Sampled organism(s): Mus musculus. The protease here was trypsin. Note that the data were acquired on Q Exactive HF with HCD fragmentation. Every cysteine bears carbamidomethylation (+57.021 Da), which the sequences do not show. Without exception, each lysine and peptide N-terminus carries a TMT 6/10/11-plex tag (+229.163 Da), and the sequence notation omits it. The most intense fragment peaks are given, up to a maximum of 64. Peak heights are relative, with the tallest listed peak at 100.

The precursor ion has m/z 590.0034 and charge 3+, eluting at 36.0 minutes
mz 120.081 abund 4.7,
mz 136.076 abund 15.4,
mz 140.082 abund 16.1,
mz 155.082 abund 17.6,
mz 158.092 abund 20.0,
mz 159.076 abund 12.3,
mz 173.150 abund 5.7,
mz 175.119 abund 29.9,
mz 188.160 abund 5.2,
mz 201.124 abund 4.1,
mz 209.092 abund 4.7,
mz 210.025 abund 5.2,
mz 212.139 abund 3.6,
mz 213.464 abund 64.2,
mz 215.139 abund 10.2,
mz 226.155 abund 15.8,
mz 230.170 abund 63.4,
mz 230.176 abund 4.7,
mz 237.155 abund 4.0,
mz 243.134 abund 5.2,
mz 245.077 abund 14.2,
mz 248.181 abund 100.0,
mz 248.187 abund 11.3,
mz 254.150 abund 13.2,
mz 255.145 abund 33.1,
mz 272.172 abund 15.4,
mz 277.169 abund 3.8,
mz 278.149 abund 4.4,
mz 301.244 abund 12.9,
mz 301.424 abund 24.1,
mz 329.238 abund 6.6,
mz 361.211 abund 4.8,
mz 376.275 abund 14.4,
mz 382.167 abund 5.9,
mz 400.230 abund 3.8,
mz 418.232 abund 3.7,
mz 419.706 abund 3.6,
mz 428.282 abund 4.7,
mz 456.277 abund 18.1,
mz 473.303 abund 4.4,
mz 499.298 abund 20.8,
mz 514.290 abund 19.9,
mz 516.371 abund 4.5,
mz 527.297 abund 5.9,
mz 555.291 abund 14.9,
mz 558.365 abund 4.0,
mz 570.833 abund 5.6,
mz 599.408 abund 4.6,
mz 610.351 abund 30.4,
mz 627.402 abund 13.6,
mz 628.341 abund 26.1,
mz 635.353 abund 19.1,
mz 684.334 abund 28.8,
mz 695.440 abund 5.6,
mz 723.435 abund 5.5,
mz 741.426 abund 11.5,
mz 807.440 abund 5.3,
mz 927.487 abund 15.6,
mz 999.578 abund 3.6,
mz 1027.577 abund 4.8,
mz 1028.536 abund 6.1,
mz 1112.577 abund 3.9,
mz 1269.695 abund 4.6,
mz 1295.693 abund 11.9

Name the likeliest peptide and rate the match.
#1 SRPGITGEIEVQPR (99%)

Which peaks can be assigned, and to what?
158.092 (y1-NH3), 175.119 (y1), 230.170 (tag ion), 237.155 (b2^2), 255.145 (y2-NH3), 272.172 (y2), 277.169 (b3-NH3^2), 400.230 (y3), 456.277 (b2-NH3), 473.303 (b2), 499.298 (y4), 514.290 (b8^2), 570.833 (b9^2), 610.351 (b4-NH3), 628.341 (y5), 635.353 (b10^2), 723.435 (b5-NH3), 741.426 (y6), 927.487 (y8), 999.578 (a8), 1027.577 (b8), 1028.536 (y9), 1269.695 (b10), 1295.693 (y12)

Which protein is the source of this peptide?
Nucleosome assembly protein 1-like 3 (Nap1l3, Q794H2), residues 457 to 470.

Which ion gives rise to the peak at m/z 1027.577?
The peak at m/z 1027.577 is b8: the first 8 residues (SRPGITGE), charge 1+.